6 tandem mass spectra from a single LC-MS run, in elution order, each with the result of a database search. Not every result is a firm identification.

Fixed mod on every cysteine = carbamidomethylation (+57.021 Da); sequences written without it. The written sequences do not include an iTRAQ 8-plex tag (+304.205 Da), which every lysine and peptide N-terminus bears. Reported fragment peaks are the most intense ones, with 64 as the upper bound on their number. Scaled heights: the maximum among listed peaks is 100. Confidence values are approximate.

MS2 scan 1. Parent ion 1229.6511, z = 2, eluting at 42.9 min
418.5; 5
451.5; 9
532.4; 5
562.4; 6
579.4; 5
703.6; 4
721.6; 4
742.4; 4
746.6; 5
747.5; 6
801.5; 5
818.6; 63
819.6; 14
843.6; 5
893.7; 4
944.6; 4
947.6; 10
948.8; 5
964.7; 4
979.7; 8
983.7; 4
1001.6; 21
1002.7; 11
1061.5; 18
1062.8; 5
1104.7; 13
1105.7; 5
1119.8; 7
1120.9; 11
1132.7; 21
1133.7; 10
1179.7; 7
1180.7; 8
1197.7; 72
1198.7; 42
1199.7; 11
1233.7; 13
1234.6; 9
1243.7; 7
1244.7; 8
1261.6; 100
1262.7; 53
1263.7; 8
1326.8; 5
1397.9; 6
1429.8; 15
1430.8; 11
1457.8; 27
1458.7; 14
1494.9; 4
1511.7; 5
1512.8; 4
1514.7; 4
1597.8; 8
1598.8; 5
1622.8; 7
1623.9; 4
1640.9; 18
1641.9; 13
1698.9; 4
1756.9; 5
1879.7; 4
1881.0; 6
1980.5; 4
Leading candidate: LREDENAEPVGTTYQK (99%)
PTMs: only the fixed ones | Protein match: Drebrin (Dbn1, Q07266) | Residues: 150-165 | Precursor neutral mass: 2457.288 Da | Order not fixed by the main ion series: R2-E3, P9-V10
Identified fragments:
y1: 451.5
y2: 579.4
y3: 742.4
y4: 843.6
y5: 944.6
y6: 1001.6
y8: 1197.7
y9: 1326.8
y10: 1397.9
y12: 1640.9
b1: 418.5
b3: 703.6
b4: 818.6
b5: 947.6
b6: 1061.5
b7: 1132.7
b8: 1261.6
b10: 1457.8
b11: 1514.7
y2-NH3: 562.4
y6-H2O: 983.7
y8-H2O: 1179.7
y8-NH3: 1180.7
y11-NH3: 1494.9
y11-H2O++: 747.5
y12-H2O: 1622.8
b4-NH3: 801.5
b8-H2O: 1243.7
b8-NH3: 1244.7
b12-H2O: 1597.8
b13-H2O: 1698.9
a7: 1104.7
a8: 1233.7
a10: 1429.8
b4 M+1: 819.6
b5 M+1: 948.8
y6 M+1: 1002.7
b7 M+1: 1133.7
y8 M+1: 1198.7
b8 M+1: 1262.7
b10 M+1: 1458.7
y12 M+1: 1641.9

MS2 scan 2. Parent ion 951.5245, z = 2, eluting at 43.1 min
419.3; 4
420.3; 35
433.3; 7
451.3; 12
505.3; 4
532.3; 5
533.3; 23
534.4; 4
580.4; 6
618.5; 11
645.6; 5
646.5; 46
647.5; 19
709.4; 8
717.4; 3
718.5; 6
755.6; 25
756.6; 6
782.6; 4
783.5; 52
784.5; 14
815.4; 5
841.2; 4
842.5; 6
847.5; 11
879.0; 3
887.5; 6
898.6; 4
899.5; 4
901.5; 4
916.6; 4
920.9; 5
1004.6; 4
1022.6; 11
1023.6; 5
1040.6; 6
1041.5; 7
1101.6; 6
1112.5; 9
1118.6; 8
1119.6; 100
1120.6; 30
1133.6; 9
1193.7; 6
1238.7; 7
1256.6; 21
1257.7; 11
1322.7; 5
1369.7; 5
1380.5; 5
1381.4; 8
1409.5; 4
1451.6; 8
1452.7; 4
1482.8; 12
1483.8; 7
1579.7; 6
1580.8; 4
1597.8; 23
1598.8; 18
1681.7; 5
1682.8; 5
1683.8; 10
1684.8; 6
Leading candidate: DLLHPSPEEEK (99%)
PTMs: only the fixed ones | Precursor neutral mass: 1901.034 Da | Order not fixed by the main ion series: S6-E8
Identified fragments:
y1: 451.3
y2: 580.4
y3: 709.4
y6: 1022.6
y7: 1119.6
y8: 1256.6
y9: 1369.7
y10: 1482.8
b1: 420.3
b2: 533.3
b3: 646.5
b4: 783.5
b8: 1193.7
b9: 1322.7
b10: 1451.6
y1-H2O: 433.3
y6-H2O: 1004.6
y7-H2O: 1101.6
y8-H2O: 1238.7
a2: 505.3
a3: 618.5
a4: 755.6
b2 M+1: 534.4
b3 M+1: 647.5
b4 M+1: 784.5
y6 M+1: 1023.6
y7 M+1: 1120.6
y8 M+1: 1257.7
b10 M+1: 1452.7
y10 M+1: 1483.8

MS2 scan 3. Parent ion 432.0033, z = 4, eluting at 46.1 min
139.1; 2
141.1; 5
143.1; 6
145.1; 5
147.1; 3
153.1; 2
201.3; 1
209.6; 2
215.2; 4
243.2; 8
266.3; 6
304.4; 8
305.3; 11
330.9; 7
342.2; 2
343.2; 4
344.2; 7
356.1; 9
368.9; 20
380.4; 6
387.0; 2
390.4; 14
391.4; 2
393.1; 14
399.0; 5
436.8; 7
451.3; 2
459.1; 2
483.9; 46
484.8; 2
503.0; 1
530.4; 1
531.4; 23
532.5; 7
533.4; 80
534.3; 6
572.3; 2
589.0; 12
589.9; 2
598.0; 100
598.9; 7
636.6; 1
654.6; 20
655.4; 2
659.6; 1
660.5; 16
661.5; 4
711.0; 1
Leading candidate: LIEVDDERK (99%)
PTMs: only the fixed ones | Precursor neutral mass: 1723.984 Da | Order not fixed by the main ion series: R8-K9
Identified fragments:
y2++: 304.4
y3++: 368.9
y5++: 483.9
y6++: 533.4
y6+++: 356.1
y7++: 598.0
y8++: 654.6
b2: 531.4
b3: 660.5
b4++: 380.4
y7-H2O++: 589.0
y7-H2O+++: 393.1
a1: 390.4
b2 M+1: 532.5
b3 M+1: 661.5

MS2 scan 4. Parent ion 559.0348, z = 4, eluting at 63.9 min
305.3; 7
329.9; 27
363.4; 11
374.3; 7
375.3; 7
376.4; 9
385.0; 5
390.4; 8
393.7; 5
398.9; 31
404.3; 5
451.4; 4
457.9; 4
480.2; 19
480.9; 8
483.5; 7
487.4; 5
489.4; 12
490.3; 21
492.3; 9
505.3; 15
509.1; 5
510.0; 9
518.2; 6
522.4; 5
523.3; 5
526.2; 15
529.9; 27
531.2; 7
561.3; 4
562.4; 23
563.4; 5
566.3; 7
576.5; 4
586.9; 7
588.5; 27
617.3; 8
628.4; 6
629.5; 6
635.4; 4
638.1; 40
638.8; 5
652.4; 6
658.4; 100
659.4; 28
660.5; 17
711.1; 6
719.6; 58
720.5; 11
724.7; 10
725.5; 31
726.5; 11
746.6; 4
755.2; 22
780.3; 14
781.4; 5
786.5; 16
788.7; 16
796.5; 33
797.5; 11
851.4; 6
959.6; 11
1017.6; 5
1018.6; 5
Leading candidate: SLGYAYVNFQQPADAER (99%)
PTMs: only the fixed ones | Precursor neutral mass: 2232.110 Da | Order not fixed by the main ion series: S1-L2, A15-R17
Identified fragments:
y3: 375.3
y4: 490.3
y5: 561.3
y6: 658.4
y6++: 329.9
y7: 786.5
y8++: 457.9
y10++: 588.5
y11++: 638.1
y12++: 719.6
y13++: 755.2
b2: 505.3
b3: 562.4
b4: 725.5
b4++: 363.4
b5: 796.5
b5++: 398.9
b6: 959.6
b7++: 529.9
b8++: 586.9
b10++: 724.7
b11++: 788.7
b2-H2O: 487.4
b3 M+1: 563.4
y6 M+1: 659.4
b4 M+1: 726.5
b5 M+1: 797.5

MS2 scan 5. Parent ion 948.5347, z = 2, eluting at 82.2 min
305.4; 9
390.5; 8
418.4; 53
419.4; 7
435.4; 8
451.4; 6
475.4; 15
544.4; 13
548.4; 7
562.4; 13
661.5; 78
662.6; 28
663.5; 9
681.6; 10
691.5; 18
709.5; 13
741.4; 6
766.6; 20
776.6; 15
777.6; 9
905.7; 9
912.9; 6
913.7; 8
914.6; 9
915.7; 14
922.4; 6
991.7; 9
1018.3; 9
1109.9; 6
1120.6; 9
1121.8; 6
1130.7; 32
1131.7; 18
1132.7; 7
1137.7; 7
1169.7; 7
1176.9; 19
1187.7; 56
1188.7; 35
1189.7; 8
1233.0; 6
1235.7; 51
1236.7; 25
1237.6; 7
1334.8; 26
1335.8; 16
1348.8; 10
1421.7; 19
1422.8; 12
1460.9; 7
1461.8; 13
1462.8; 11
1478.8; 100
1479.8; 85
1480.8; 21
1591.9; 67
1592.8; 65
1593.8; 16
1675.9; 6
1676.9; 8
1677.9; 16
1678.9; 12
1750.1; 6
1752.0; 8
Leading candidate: IGSFGPQEDLLFLR (90%)
PTMs: only the fixed ones | Protein match: Acetyl-CoA carboxylase 1 (Acaca, P11497) | Residues: 1687-1700 | Precursor neutral mass: 1895.055 Da | Order not fixed by the main ion series: P6-Q7, F12-R14
Identified fragments:
y3: 435.4
y4: 548.4
y5: 661.5
y6: 776.6
y7: 905.7
y9: 1130.7
y10: 1187.7
y11: 1334.8
y12: 1421.7
y13: 1478.8
b1: 418.4
b2: 475.4
b3: 562.4
b4: 709.5
b5: 766.6
b7: 991.7
b8: 1120.6
b9: 1235.7
b10: 1348.8
b11: 1461.8
y10-H2O: 1169.7
y13-H2O: 1460.9
b3-H2O: 544.4
b4-H2O: 691.5
b12-NH3: 1591.9
a1: 390.5
a4: 681.6
b1 M+1: 419.4
y5 M+1: 662.6
y6 M+1: 777.6
b8 M+1: 1121.8
y9 M+1: 1131.7
y10 M+1: 1188.7
b9 M+1: 1236.7
y11 M+1: 1335.8
y12 M+1: 1422.8
b11 M+1: 1462.8
y13 M+1: 1479.8
b12-NH3 M+1: 1592.8

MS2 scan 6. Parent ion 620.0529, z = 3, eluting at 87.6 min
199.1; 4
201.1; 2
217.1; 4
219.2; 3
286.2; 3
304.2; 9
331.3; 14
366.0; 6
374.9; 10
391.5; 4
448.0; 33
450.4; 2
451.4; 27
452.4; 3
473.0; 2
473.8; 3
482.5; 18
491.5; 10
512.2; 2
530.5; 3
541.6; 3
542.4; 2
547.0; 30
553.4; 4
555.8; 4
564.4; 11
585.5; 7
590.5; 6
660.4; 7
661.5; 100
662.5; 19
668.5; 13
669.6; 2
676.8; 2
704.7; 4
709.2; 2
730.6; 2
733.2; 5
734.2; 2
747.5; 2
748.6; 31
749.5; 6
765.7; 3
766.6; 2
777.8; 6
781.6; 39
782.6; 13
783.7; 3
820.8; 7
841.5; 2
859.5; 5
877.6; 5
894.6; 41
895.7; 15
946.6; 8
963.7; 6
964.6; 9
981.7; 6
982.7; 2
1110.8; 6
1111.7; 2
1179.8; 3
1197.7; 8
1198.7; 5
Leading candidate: LLSYLDTALLK (50%)
Precursor neutral mass: 1857.137 Da
Identified fragments:
y1: 451.4
y2: 564.4
y4: 748.6
y4++: 374.9
y6: 964.6
b4: 781.6
b5: 894.6
b5++: 448.0
b7: 1110.8
y4-H2O: 730.6
y6-H2O: 946.6
b7-H2O++: 547.0
a3: 590.5
y1 M+1: 452.4
y4 M+1: 749.5
b4 M+1: 782.6
b5 M+1: 895.7
b7 M+1: 1111.7

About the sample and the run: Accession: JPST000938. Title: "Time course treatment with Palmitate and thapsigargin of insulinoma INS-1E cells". Organism of origin: Rattus rattus. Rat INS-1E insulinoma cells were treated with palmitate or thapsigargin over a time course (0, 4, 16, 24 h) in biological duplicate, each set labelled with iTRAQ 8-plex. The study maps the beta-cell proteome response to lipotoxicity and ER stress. Recorded for this sample: material: INS-1E insulinoma cells; strain: INS-1E. Cleaved with trypsin. Fragment spectra were generated by CID and measured on LTQ Orbitrap Velos. Fragments were measured at unit resolution, so match them within 0.5 m/z.